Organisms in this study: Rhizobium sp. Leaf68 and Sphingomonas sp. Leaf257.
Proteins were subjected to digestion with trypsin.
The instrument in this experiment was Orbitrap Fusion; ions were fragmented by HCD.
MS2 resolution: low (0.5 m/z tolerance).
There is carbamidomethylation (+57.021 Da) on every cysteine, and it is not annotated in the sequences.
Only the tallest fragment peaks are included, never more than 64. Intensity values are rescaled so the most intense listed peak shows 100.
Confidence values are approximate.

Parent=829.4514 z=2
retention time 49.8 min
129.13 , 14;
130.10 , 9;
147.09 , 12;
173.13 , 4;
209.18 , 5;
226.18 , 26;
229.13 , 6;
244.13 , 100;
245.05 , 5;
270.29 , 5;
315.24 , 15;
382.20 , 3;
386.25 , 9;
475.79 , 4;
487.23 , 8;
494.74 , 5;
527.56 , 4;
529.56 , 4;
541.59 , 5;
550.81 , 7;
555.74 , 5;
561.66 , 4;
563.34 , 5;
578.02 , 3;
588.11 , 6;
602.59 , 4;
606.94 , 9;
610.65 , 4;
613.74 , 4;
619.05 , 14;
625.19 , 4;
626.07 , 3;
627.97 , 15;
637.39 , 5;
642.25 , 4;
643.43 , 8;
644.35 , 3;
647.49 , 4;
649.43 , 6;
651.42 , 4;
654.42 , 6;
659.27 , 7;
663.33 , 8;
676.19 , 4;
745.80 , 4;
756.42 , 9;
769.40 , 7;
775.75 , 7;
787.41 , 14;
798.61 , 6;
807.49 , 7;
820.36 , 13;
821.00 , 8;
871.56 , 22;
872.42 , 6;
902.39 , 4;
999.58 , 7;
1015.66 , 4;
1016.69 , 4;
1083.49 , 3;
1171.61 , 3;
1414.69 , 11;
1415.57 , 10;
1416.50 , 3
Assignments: y1 (147.09) | y2 (244.13) | y3 (315.24) | y4 (386.25) | y5 (487.23) | y7 (659.27) | y8 (787.41) | y9 (902.39) | y10 (1015.66) | b2 (270.29) | b5 (643.43) | b6 (756.42) | b7 (871.56) | b8 (999.58) | b10 (1171.61) | b13 (1414.69) | y1-18 (129.13) | y2-18 (226.18) | y7-17 (642.25) | y8-18 (769.40) | b3-17 (382.20) | b9-17 (1083.49) | b11-18(2+) (627.97) | precursor-18(2+) (820.36) | b5 iso1 (644.35) | b7 iso1 (872.42) | b13 iso1 (1415.57)
Possible identities: {"LREMLLDQTATAAPK": 0.99}
Modifications: none
Chemical formula: C71H124N20O23S
Calculated mass: 1656.8869 Da
Bonds covered: 10 of 14
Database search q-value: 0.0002
Protein match: DNA-directed RNA polymerase subunit beta (rpoB, A0ABU5LLR7)